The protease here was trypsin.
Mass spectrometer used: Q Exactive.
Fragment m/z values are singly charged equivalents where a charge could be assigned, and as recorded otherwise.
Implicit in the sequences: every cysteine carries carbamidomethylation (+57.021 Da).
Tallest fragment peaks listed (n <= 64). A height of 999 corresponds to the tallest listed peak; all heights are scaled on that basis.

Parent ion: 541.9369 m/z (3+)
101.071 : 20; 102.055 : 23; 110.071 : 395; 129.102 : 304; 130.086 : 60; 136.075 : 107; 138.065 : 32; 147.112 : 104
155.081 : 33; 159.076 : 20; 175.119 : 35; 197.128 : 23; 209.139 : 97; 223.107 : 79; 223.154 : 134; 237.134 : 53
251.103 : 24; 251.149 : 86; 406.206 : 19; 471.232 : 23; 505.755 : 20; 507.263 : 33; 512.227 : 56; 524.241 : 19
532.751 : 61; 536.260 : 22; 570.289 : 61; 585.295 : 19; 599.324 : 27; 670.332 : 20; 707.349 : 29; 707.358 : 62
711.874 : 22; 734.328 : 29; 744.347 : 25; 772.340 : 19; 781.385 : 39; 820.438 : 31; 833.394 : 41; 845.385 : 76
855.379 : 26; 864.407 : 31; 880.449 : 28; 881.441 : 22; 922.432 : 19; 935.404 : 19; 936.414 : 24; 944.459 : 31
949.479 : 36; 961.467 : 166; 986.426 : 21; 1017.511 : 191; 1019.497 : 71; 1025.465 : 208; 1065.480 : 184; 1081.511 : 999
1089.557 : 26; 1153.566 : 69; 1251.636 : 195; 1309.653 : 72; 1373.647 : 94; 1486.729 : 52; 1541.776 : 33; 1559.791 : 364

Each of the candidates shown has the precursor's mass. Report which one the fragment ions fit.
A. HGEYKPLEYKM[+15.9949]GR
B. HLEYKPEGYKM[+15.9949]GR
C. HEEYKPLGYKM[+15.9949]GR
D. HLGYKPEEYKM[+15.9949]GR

Candidate D: HLGYKPEEYKM[+15.9949]GR. b and y ions matched to peaks: 4 for A, 6 for B, 4 for C and 10 for D.

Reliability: 99%
Assigned peaks: 102.055 (imm. E), 110.071 (imm. H), 136.075 (imm. Y), 175.119 (y1), 223.154 (a2), 251.149 (b2), 471.232 (b4), 507.263 (y4), 536.260 (parent-NH3+++), 599.324 (b5), 670.332 (y5), 961.467 (y8-CH4SO), 1025.465 (y8), 1153.566 (y9), 1309.653 (y11-CH4SO), 1373.647 (y11), 1486.729 (y12)